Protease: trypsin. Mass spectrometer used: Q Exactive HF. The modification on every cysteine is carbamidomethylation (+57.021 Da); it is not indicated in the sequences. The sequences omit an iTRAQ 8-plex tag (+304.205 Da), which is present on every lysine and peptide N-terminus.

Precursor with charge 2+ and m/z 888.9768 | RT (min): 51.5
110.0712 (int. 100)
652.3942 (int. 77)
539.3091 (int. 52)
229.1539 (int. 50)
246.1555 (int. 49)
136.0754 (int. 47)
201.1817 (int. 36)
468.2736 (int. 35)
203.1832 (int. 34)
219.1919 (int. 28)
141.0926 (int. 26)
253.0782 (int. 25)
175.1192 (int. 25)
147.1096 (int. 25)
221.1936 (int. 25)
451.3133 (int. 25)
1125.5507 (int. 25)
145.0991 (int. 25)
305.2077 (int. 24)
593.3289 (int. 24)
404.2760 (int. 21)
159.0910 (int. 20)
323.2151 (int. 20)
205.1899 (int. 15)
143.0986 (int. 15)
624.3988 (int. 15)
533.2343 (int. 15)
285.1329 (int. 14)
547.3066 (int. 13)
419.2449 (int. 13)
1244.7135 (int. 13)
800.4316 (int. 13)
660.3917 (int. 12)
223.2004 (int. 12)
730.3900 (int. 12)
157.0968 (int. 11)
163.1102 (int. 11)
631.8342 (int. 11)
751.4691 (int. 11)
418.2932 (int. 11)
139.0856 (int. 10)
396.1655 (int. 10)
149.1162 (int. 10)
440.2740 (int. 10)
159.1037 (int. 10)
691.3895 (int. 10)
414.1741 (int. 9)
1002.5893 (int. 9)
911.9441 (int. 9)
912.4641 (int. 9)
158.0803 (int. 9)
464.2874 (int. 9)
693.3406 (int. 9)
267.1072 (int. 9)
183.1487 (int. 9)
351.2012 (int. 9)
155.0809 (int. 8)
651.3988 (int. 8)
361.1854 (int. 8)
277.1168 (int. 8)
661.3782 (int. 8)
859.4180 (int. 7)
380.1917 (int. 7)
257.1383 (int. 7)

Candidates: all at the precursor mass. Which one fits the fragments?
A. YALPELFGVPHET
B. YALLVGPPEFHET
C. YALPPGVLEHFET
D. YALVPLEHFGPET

YALPPGVLEHFET, choice C.

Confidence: confident
Peak annotations: 110.0712 is immonium H, 136.0754 is immonium Y, 351.2012 is int PPGV, 380.1917 is int LEH, 396.1655 is int EHF-H2O, 414.1741 is int EHF, 464.2874 is int PPGVL, 468.2736 is b1, 533.2343 is y4, 539.3091 is b2, 593.3289 is int PPGVLE, 624.3988 is a3, 652.3942 is b3, 691.3895 is b10 2+, 1002.5893 is b7, 1125.5507 is y10, 1244.7135 is b9